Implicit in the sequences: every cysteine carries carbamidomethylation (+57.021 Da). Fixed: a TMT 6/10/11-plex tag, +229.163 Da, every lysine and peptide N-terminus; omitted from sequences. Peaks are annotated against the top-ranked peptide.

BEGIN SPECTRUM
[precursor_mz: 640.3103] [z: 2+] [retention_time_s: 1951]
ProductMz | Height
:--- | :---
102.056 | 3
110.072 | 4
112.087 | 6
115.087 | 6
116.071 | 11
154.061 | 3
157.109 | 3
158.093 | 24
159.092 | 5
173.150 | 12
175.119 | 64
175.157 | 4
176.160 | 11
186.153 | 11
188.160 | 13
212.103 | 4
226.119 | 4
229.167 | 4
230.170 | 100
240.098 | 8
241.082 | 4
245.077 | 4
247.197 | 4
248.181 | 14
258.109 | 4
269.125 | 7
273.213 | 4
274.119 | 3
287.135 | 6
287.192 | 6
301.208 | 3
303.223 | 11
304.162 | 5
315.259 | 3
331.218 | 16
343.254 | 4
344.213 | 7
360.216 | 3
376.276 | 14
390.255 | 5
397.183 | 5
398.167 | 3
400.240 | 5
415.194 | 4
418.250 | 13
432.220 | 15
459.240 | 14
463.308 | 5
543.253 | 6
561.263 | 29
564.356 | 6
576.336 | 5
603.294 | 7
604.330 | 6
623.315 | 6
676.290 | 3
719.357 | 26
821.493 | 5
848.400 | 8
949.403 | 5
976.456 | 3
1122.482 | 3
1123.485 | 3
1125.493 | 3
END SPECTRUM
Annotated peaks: immonium E = 102.056; immonium R-17 = 112.087; y1-18 = 157.109; y1-17 = 158.093; immonium W = 159.092; y1 = 175.119; tag ion = 230.170; internal EQ-18 = 240.098; internal DE = 245.077; internal EQ = 258.109; internal SW = 274.119; y2-17 = 287.135; a1 = 303.223; y2 = 304.162; b1 = 331.218; a2 = 390.255; b2-18 = 400.240; y3-17 = 415.194; b2 = 418.250; y3 = 432.220; y4-18 = 543.253; y4 = 561.263; a3 = 576.336; b3 = 604.330; y5 = 676.290; b4 = 719.357; b5 = 848.400; y7 = 949.403; b6 = 976.456
Candidate: TSWDEQER, 99%
Formula: C51[13C]4H83N14[15N]O20
Theoretical neutral mass: 1278.6043 Da
Precursor mass error: +1.3 ppm
Cleavages seen: 7 of 7
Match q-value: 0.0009

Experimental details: Source species: Emiliania huxleyi. The peptides result from digestion with trypsin. For these measurements the instrument was Q Exactive HF and fragmentation was done by HCD.